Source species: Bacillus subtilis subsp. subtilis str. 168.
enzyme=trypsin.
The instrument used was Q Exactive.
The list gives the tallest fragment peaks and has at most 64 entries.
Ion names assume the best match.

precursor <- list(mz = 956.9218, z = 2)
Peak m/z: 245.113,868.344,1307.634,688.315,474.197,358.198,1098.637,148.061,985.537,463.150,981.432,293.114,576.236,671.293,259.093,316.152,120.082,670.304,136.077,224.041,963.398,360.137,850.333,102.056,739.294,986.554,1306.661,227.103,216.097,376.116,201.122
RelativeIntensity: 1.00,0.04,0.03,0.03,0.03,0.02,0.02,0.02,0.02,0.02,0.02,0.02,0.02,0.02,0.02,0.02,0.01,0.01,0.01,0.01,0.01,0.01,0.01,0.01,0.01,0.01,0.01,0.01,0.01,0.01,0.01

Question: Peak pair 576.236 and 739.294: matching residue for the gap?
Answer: Delta = 163.058; match: tyrosine (Y) (residue mass 163.063).

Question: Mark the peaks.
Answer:
148.061	y1
245.113	y2
358.198	y3
201.122	b2
316.152	b3
576.236	b5
739.294	b6
868.344	b7
981.432	b8
227.103	y2-H2O
850.333	b7-H2O
216.097	internal TN
259.093	internal EE
293.114	internal EY
376.116	internal DME
463.150	internal SDME
102.056	imm E
136.077	imm Y

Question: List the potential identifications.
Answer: {"LSDMEYEITNTEELPE": "confident"}

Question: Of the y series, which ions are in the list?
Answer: y1, y2 and y3.

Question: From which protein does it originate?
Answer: SPbeta prophage-derived uncharacterized protein YopT (yopT, O34498), residues 57 to 72.

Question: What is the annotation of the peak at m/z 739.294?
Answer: m/z 739.294 is b6: the first 6 residues (LSDMEY), charge 1+.